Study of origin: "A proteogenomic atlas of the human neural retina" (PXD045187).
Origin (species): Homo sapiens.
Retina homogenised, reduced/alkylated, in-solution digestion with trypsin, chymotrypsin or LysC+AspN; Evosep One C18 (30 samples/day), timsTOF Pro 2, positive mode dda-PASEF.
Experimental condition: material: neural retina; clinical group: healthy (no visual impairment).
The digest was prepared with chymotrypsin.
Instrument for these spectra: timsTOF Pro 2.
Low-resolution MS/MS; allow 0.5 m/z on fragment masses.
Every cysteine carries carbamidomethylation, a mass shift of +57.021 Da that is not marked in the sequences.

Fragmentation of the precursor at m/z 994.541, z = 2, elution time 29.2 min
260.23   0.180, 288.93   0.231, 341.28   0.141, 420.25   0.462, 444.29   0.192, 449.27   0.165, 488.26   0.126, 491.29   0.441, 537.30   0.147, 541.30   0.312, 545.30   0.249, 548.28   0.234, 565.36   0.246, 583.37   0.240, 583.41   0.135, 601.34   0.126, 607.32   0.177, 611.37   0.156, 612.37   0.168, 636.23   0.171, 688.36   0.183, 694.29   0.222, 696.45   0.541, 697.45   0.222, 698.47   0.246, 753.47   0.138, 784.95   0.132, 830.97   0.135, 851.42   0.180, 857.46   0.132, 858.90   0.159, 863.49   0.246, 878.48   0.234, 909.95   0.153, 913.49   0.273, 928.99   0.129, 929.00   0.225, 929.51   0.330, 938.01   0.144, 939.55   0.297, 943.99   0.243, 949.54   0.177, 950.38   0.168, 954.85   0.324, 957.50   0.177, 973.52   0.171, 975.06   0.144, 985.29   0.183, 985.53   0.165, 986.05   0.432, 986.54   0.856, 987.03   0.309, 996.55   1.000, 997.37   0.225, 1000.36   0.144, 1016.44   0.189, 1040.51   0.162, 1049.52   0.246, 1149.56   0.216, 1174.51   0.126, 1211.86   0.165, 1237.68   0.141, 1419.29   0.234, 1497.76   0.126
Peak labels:
| m/z | ion |
|---|---|
| 260.23 | y2+ |
| 420.25 | y3+ |
| 491.29 | y4+ |
| 1049.52 | y9+ |
| 938.01 | y17++ |
| 341.28 | b3+ |
| 583.37 | b5+ |
| 696.45 | b6+ |
| 753.47 | b7+ |
| 939.55 | b9+ |
| 1040.51 | b10+ |
| 1497.76 | b14+ |
| 784.95 | b15++ |
| 601.34 | y5-H2O+ |
| 565.36 | b5-H2O+ |
| 928.99 | b17++ or y17-H2O++ |
| 985.53 | precursor-H2O++ |
| 697.45 | b6+ iso1 |
Candidates, best first:
#1 LKVNQIGSVTESIQACKL - about even, 50%
#2 LKVNQIGSVTESLQACKL - about even, 50%
Mass alone cannot separate the I and L versions.